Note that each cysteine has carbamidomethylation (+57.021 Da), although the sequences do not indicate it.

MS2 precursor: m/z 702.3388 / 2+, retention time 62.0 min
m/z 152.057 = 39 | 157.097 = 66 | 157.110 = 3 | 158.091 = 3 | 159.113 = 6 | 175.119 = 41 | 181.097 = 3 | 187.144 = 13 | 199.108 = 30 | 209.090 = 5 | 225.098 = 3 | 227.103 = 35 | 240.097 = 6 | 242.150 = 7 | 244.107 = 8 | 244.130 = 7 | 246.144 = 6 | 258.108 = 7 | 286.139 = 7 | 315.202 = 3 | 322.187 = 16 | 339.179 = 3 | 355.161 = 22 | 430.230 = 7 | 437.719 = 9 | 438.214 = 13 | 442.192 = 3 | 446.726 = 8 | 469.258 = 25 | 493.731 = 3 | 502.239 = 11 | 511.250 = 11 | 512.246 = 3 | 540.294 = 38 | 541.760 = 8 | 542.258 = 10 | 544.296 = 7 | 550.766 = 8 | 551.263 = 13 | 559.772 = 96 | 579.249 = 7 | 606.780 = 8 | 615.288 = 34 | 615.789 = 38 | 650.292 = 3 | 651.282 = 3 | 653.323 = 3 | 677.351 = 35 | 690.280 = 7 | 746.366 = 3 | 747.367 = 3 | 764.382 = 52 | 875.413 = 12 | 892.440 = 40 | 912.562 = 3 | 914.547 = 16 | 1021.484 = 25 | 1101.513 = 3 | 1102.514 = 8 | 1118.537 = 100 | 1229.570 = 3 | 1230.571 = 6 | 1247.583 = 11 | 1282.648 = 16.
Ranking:
- GVEPEQSHAFFR 0.99
Molecular formula: C63H90N18O19
Share of listed intensity explained: 80%
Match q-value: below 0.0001
Protein: Heparinase II/III-like C-terminal domain-containing protein (SPO3375, Q5LN37)
Precursor neutral mass: 1402.663 Da
Fragment ions:
m/z 152.057 = 39 (none) | 157.097 = 66 (b2) | 157.110 = 3 (y1-H2O) | 158.091 = 3 (y1-NH3) | 159.113 = 6 (none) | 175.119 = 41 (y1) | 181.097 = 3 (none) | 187.144 = 13 (none) | 199.108 = 30 (internal EP-CO) | 209.090 = 5 (internal EP-H2O) | 225.098 = 3 (internal SH) | 227.103 = 35 (internal EP) | 240.097 = 6 (internal EQ-H2O) | 242.150 = 7 (none) | 244.107 = 8 (none) | 244.130 = 7 (none) | 246.144 = 6 (none) | 258.108 = 7 (internal EQ) | 286.139 = 7 (b3) | 315.202 = 3 (none) | 322.187 = 16 (y2) | 339.179 = 3 (none) | 355.161 = 22 (internal PEQ) | 430.230 = 7 (none) | 437.719 = 9 (y7-H2O^2) | 438.214 = 13 (y7-NH3^2) | 442.192 = 3 (internal PEQS) | 446.726 = 8 (y7^2) | 469.258 = 25 (y3) | 493.731 = 3 (none) | 502.239 = 11 (y8-H2O^2) | 511.250 = 11 (y8^2) | 512.246 = 3 (none) | 540.294 = 38 (y4) | 541.760 = 8 (none) | 542.258 = 10 (none) | 544.296 = 7 (none) | 550.766 = 8 (y9-H2O^2) | 551.263 = 13 (y9-NH3^2) | 559.772 = 96 (y9^2) | 579.249 = 7 (internal PEQSH) | 606.780 = 8 (none) | 615.288 = 34 (b11^2) | 615.789 = 38 (b11^2 M+1) | 650.292 = 3 (internal PEQSHA) | 651.282 = 3 (none) | 653.323 = 3 (none) | 677.351 = 35 (y5) | 690.280 = 7 (none) | 746.366 = 3 (y6-H2O) | 747.367 = 3 (none) | 764.382 = 52 (y6) | 875.413 = 12 (y7-NH3) | 892.440 = 40 (y7) | 912.562 = 3 (none) | 914.547 = 16 (none) | 1021.484 = 25 (y8) | 1101.513 = 3 (y9-NH3) | 1102.514 = 8 (none) | 1118.537 = 100 (y9) | 1229.570 = 3 (b11) | 1230.571 = 6 (none) | 1247.583 = 11 (y10) | 1282.648 = 16 (none).

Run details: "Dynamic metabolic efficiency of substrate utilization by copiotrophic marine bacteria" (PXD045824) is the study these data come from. The study's record names Alteromonas macleodii and Ruegeria pomeroyi DSS-3. Recorded for this sample: strain: DSS-3; material: cells; medium: glucose + acetate. Digested with trypsin. Which instrument? Orbitrap Fusion.